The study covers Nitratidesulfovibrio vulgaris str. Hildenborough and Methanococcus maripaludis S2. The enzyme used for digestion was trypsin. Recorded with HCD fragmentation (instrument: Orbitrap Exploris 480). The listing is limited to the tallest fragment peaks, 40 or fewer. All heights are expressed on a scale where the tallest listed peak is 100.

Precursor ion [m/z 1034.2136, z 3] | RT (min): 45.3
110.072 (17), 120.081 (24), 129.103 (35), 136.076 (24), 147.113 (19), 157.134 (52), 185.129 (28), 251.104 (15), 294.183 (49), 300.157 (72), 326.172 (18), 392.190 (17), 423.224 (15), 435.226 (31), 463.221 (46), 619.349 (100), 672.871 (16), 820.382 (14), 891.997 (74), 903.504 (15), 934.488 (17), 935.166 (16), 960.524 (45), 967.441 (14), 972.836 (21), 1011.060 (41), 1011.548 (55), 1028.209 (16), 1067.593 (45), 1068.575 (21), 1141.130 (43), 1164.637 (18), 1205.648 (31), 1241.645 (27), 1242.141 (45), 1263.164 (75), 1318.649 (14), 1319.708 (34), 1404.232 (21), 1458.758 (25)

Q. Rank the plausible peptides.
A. AIDYLDEFLTHPLVEGRLDNAVPVEFK
ID confidence: very high, 99%
Could also be: -

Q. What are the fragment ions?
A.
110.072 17 imm. H
120.081 24 imm. F
129.103 35 y1-H2O
136.076 24 imm. Y
147.113 19 y1
157.134 52 a2
185.129 28 b2
251.104 15 ?
294.183 49 y2
300.157 72 b3
326.172 18 int PVE
392.190 17 ?
423.224 15 y3
435.226 31 a4
463.221 46 b4
619.349 100 y5
672.871 16 y12^2
820.382 14 b7
891.997 74 y16^2
903.504 15 y8
934.488 17 y24^3
935.166 16 ?
960.524 45 y17^2
967.441 14 b8
972.836 21 y25^3
1011.060 41 y18^2
1011.548 55 ?
1028.209 16 prec-H2O^3
1067.593 45 y19^2
1068.575 21 ?
1141.130 43 y20^2
1164.637 18 ?
1205.648 31 y21^2
1241.645 27 b22^2
1242.141 45 b22^2 13C
1263.164 75 y22^2
1318.649 14 b11
1319.708 34 y23^2
1404.232 21 b25^2
1458.758 25 y25^2